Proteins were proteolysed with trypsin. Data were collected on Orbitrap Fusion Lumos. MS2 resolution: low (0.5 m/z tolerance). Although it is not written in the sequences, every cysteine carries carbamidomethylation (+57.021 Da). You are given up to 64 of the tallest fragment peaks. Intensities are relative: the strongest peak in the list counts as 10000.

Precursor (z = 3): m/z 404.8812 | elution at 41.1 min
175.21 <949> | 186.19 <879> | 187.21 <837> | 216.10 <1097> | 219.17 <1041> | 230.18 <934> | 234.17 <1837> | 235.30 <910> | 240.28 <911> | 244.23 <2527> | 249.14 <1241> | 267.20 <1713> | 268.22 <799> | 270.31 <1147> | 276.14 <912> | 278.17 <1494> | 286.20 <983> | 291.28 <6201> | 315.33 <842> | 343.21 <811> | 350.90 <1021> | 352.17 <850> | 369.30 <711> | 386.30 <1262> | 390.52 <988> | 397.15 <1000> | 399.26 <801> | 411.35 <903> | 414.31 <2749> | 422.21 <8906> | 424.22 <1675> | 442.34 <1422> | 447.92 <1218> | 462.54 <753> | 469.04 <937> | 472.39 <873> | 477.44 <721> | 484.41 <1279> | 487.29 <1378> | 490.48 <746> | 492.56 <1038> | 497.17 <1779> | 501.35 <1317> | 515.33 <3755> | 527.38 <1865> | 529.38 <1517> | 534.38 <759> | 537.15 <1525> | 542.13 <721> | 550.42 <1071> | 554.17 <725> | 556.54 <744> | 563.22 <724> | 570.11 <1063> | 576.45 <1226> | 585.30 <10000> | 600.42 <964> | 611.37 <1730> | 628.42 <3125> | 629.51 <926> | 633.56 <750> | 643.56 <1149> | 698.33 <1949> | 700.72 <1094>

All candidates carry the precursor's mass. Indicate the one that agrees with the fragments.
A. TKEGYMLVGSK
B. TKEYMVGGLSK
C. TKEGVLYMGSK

C, that is, TKEGVLYMGSK.

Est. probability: 99%
Matched peaks: 585.30: y5; 422.21: y4; 291.28: y3; 515.33: b5; 628.42: b6; 698.33: y6; 234.17: y2; 492.56: y9^2; 230.18: b2; 629.51: b6 M+1; 490.48: b9^2; 556.54: y10^2